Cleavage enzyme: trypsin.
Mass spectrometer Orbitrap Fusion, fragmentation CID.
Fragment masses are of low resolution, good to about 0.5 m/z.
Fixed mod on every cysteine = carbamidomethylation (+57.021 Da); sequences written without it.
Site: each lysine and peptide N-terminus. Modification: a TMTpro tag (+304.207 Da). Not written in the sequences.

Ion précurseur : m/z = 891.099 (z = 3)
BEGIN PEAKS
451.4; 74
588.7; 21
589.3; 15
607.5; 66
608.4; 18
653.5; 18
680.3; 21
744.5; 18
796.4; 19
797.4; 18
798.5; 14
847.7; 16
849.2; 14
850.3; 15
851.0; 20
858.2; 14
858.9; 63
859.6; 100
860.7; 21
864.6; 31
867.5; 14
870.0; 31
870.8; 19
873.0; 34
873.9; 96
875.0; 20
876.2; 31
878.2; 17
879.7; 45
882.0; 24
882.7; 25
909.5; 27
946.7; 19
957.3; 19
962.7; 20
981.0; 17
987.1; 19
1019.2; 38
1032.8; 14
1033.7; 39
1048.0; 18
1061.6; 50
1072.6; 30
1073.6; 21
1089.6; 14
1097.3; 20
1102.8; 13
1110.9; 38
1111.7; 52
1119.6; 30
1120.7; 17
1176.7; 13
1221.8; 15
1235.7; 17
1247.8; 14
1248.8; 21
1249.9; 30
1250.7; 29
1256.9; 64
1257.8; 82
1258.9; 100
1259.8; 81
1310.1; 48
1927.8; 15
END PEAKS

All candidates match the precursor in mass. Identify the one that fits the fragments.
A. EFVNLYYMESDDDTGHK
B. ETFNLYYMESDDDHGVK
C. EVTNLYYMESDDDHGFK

The peptide is ETFNLYYMESDDDHGVK (B). A count of matched b and y ions gives 7 for A, 18 for B and 5 for C.

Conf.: very strong, 99%
Assigned peaks: 451.4 = y1, 589.3 = y8++, 607.5 = y3, 608.4 = y3 iso1, 653.5 = y9++, 744.5 = y4, 796.4 = b4, 859.6 = y5, 860.7 = y5 iso1, 882.0 = y12++, 909.5 = b5, 1061.6 = b15++, 1072.6 = b6, 1073.6 = b6 iso1, 1089.6 = y7, 1119.6 = y16++, 1176.7 = y8, 1235.7 = b7, 1927.8 = b13